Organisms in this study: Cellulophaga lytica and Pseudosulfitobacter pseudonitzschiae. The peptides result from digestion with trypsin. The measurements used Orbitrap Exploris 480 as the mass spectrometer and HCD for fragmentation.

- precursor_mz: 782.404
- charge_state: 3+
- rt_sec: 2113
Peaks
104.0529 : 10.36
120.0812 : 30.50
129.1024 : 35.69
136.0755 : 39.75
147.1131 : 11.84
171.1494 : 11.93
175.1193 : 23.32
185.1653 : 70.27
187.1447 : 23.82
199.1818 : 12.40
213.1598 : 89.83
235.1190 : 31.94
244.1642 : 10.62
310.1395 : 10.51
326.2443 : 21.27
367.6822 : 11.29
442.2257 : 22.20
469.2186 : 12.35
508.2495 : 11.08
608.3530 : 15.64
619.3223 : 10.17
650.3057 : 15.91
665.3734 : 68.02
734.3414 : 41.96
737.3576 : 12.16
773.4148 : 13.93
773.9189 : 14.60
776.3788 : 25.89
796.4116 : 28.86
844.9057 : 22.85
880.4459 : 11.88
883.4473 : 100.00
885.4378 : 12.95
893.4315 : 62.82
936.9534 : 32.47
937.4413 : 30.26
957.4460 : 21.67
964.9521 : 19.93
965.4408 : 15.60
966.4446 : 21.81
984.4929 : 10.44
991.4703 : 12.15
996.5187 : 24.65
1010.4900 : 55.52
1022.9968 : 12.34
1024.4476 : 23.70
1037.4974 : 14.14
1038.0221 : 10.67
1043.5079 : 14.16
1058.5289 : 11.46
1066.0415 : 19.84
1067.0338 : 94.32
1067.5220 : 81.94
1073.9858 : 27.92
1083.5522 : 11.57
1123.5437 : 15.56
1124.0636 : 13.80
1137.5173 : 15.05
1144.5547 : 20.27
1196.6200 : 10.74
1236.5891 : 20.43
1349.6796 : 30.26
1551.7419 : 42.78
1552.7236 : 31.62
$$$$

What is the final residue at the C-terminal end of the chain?
Arginine (R)

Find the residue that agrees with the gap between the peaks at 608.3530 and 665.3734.
Difference 57.0204, in line with glycine (G) (residue mass 57.0215).

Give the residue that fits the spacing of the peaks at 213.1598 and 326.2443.
The distance between the peaks is 113.0845, which fits the residue mass of leucine or isoleucine (L/I), 113.0841.

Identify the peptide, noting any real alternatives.
1) VLIFSPHPDDDIISMGGTFKR (confidence 99%)

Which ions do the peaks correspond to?
104.0529 imm(M); 120.0812 imm(F); 175.1193 y1+; 185.1653 a2+; 213.1598 b2+; 235.1190 int PH; 326.2443 b3+; 442.2257 y8++; 469.2186 int FSPH; 608.3530 y5+; 665.3734 y6+; 776.3788 y14++; 796.4116 y7+; 844.9057 y15++; 883.4473 y8+; 893.4315 y16++; 936.9534 y17++; 996.5187 y9+; 1010.4900 y18++; 1058.5289 y19-NH3++; 1067.0338 y19++; 1236.5891 b11+; 1349.6796 b12+; 1551.7419 y14+

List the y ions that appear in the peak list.
y1, y5, y6, y7, y8, y9, y14, y15, y16, y17, y18 and y19.

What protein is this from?
Glucosamine-6-phosphate deaminase (Celly_2044, F0RDV5, Cellulophaga lytica), residues 363 to 383.

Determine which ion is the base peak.
The peak at m/z 883.4473 belongs to y8+, i.e. the last 8 residues (SMGGTFKR), charge 1+.